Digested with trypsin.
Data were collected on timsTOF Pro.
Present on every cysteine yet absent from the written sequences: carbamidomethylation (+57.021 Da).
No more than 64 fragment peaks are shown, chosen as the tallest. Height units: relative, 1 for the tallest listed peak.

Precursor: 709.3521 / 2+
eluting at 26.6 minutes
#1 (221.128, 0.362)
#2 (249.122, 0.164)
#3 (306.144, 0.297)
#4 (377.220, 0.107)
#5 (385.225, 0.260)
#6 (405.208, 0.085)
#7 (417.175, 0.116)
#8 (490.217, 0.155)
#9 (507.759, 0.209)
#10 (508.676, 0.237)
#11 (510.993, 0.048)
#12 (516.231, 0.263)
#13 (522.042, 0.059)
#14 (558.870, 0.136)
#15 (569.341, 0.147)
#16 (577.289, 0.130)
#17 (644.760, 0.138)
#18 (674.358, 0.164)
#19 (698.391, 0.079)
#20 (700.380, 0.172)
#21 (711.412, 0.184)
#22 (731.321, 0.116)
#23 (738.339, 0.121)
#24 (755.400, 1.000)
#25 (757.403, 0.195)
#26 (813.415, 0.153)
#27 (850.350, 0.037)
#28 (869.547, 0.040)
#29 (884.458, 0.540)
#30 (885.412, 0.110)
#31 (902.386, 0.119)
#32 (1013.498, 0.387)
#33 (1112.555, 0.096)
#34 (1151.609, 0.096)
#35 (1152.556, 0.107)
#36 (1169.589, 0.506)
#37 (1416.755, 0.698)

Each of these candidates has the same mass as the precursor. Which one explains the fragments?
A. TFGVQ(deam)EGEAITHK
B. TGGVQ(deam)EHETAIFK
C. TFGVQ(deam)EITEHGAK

The answer is A. Matched b and y ions stand at 11 for A, 0 for B and 8 for C.

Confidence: 0.99
Ions assigned: y7 755.400; y8 884.458; y11 1169.589; y9 1013.498; a2 221.128; b3 306.144; y3 385.225; b2 249.122; y5 569.341; b9-H2O 902.386; a4 377.220; y11-NH3 1152.556; y10 1112.555; b4 405.208; y6 698.391